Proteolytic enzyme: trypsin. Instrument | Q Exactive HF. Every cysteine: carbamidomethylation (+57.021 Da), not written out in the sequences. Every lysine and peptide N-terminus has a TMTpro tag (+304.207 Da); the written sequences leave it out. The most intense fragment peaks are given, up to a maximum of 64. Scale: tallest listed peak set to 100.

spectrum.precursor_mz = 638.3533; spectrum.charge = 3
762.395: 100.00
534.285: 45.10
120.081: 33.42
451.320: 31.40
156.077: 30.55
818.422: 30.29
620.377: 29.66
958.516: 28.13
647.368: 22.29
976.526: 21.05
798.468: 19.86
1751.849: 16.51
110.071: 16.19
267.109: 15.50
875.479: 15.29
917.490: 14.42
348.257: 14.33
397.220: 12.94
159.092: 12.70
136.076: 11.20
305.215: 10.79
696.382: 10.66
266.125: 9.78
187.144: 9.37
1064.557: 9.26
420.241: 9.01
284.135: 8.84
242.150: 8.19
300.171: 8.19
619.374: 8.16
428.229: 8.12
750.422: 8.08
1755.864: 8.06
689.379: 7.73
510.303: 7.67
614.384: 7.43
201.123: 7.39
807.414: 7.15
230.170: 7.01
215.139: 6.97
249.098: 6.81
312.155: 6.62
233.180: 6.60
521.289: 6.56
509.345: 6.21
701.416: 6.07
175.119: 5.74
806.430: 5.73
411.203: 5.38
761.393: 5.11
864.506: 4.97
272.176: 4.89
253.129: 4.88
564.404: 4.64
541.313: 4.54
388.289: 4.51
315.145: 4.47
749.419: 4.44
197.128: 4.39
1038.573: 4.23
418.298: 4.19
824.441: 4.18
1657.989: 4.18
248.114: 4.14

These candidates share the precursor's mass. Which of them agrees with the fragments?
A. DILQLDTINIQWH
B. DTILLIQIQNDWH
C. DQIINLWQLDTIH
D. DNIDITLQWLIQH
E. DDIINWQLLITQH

Option D, DNIDITLQWLIQH.

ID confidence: very strong
Ion assignments:
- y1, 156.077
- y2, 284.135
- y3, 397.220
- y4, 510.303
- y5, 696.382
- y6, 824.441
- y8, 1038.573
- b1, 420.241
- b2, 534.285
- b3, 647.368
- b4, 762.395
- b5, 875.479
- b6, 976.526
- y2-H2O, 266.125
- y2-NH3, 267.109
- y6-NH3, 807.414
- b6-H2O, 958.516
- a3, 619.374
- internal IT-CO, 187.144
- internal IT-H2O, 197.128
- internal IT, 215.139
- internal LQ, 242.150
- internal WL-CO, 272.176
- internal WL, 300.171
- internal QW, 315.145
- internal LQW, 428.229
- internal LQWL, 541.313
- immonium H, 110.071
- immonium W, 159.092
- intact tag, 305.215